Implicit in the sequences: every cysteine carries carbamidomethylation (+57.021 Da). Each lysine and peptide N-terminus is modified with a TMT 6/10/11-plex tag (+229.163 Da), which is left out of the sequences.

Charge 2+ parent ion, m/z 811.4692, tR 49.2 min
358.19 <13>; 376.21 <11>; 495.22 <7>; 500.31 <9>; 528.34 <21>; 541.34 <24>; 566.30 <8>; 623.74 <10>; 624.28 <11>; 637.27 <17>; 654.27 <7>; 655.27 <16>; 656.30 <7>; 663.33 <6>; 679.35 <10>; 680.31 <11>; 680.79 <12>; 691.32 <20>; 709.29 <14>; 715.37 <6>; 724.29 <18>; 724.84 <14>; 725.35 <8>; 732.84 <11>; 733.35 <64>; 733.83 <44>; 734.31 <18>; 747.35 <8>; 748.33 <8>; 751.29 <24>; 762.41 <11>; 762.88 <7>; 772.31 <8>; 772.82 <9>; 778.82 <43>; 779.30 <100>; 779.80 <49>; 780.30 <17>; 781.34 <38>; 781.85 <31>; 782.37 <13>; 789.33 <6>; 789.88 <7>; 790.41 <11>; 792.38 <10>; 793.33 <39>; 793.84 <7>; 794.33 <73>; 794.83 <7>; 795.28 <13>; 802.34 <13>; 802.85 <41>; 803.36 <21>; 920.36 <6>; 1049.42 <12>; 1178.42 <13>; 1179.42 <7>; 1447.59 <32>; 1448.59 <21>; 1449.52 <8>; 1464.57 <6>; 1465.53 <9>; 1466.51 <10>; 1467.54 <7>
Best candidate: QHALLQEELRR
Est. probability: 99%
Elemental formula: C67[13C]4H121N22[15N]O20; Theoretical neutral mass: 1620.9263 Da; Mass error: -1.5 ppm; Bond coverage: 9 of 10; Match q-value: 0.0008; Observed mass: 1620.924 Da; Order not shown by the fragments: L9-R10
Fragment matches:
ion	m/z
b1	358.19
b2	495.22
b3	566.30
b4	679.35
b5	792.38
b6	920.36
b7	1049.42
b8	1178.42
b10	1447.59
precursor-H2O^2	802.85
b8 isotope	1179.42
b10 isotope	1448.59

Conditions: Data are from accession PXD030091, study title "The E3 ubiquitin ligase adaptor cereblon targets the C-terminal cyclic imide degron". Species listed for the study: Homo sapiens and Bos taurus. Experimental condition: strain: MM.1S; material: cells. Cleavage enzyme: trypsin. The mass spectrometer used was Orbitrap Fusion Lumos, with CID as the fragmentation method. Low-resolution MS/MS; allow 0.5 m/z on fragment masses.